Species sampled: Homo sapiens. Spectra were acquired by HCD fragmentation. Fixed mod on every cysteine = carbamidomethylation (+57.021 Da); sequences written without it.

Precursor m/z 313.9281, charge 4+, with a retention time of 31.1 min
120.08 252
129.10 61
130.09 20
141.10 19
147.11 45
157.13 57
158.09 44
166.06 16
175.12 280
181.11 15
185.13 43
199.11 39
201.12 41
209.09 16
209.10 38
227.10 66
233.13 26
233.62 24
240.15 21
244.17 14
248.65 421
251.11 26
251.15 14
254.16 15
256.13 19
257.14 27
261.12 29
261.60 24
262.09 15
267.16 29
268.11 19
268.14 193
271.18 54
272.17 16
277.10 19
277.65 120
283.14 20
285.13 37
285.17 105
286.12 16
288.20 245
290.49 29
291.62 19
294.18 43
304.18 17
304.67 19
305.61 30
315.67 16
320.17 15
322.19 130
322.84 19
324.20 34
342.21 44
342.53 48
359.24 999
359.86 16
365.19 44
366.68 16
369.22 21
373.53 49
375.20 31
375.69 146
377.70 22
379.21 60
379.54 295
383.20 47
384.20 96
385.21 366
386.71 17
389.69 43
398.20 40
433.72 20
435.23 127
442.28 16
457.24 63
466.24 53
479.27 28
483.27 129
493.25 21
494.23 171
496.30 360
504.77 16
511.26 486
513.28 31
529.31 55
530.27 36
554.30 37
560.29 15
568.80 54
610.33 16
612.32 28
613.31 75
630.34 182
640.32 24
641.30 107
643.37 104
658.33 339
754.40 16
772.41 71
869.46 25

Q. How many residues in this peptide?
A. 10 residues.

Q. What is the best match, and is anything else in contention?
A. VQRPEFHALR
Assignment confidence: 0.99
Could also be: n/a

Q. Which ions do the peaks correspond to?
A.
120.08 → immonium F
157.13 → AL-28 internal
158.09 → y1-17
175.12 → y1
181.11 → HA-28 internal
185.13 → AL internal
199.11 → PE-28 internal
209.09 → PE-18 internal
209.10 → HA internal
227.10 → PE internal
248.65 → y4(2+)
254.16 → RP internal
257.14 → FH-28 internal
271.18 → y2-17
285.13 → FH internal
285.17 → QR internal
288.20 → y2
290.49 → y7(3+)
322.19 → y5(2+)
342.21 → y3-17
342.53 → y8(3+)
359.24 → y3
365.19 → RPE-18 internal
377.70 → y6-18(2+)
383.20 → RPE internal
385.21 → y9(3+)
386.71 → y6(2+)
435.23 → y7(2+)
479.27 → y4-17
496.30 → y4
504.77 → y8-17(2+)
511.26 → QRPE internal
513.28 → y8(2+)
530.27 → RPEF internal
568.80 → y9-17(2+)
610.33 → b5
643.37 → y5
754.40 → y6-18
772.41 → y6
869.46 → y7

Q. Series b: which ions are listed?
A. b5.

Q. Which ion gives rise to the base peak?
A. Peak at m/z 359.24, assigned y3: the last 3 residues (ALR), charge 1+.